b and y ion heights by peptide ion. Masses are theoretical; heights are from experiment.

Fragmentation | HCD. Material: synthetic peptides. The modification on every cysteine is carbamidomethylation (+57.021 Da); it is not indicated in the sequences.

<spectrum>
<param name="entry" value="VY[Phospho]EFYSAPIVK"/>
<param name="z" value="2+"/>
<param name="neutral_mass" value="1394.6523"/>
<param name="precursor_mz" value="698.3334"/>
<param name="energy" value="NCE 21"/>
<mass_to_charge>147.11 246.18 343.11 359.27 456.32 472.15 527.36 614.39 619.22 648.80 777.45 782.28 869.31 924.52 940.35 1037.40 1053.56 1150.49 1249.55 1296.59</mass_to_charge>
<I>210 130 799 10 599 759 300 999 639 20 849 410 100 549 230 10 709 70 100 160</I>
<ann>"y1" "y2" "b2" "y3" "y4" "b3" "y5" "y6" "b4" "y10++" "y7" "b5" "b6" "y8" "b7" "b8" "y9" "b9" "b10" "y10"</ann>
</spectrum>

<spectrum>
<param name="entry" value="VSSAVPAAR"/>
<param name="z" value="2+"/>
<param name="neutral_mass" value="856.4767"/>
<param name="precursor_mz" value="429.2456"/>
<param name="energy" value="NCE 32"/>
<mass_to_charge>175.12 187.11 207.63 246.16 257.16 274.14 345.18 414.25 513.31 584.35 671.38 758.42</mass_to_charge>
<I>400 120 100 20 50 20 100 999 230 190 669 519</I>
<ann>"y1" "b2" "y4++" "y2" "y5++" "b3" "b4" "y4" "y5" "y6" "y7" "y8"</ann>
</spectrum>

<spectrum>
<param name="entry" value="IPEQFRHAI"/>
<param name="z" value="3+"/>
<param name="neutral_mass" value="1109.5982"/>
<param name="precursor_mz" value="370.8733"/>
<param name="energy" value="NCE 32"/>
<mass_to_charge>132.10 203.14 340.20 450.74 496.30 499.26 643.37 771.43 900.47</mass_to_charge>
<I>400 200 230 160 130 400 460 939 999</I>
<ann>"y1" "y2" "y3" "y7++" "y4" "y8++" "y5" "y6" "y7"</ann>
</spectrum>

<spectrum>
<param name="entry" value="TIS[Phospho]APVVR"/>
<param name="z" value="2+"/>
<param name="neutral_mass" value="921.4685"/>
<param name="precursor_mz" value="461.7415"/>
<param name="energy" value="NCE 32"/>
<mass_to_charge>175.12 215.14 235.66 271.18 274.19 373.26 382.14 470.31 541.35 708.34</mass_to_charge>
<I>380 310 160 20 110 40 30 999 430 230</I>
<ann>"y1" "b2" "y4++" "y5++" "y2" "y3" "b3" "y4" "y5" "y6"</ann>
</spectrum>